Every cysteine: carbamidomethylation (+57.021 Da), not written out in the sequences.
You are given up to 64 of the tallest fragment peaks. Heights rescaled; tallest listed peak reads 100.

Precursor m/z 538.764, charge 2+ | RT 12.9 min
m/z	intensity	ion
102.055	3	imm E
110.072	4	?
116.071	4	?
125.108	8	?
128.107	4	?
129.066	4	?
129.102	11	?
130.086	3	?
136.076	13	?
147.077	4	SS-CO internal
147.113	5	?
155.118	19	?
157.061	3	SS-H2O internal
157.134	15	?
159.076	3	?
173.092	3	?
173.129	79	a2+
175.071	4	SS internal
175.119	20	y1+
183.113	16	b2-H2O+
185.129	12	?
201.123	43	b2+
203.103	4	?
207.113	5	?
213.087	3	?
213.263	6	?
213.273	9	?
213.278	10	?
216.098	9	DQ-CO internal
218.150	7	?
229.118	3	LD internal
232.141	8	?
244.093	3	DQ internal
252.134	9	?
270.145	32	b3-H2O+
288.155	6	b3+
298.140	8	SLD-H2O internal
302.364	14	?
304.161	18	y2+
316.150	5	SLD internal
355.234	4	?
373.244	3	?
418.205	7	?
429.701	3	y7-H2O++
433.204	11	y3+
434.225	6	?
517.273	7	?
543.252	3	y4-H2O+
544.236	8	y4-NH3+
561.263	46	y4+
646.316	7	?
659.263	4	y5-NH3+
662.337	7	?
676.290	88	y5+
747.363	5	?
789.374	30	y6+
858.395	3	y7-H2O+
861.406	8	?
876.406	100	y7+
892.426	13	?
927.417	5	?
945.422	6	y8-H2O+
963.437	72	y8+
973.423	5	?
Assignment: LSSLDQEQ(+0.98)R
Reliability: almost certain, 99%
Modified residues: deamidation on Q8
Chemical formula: C43H73N13O19
Bonds covered: 8 of 8
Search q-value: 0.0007

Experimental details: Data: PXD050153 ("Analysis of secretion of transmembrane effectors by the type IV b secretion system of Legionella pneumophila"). Species sampled: Legionella pneumophila. Digestion was done with trypsin. Acquisition: HCD on Q Exactive.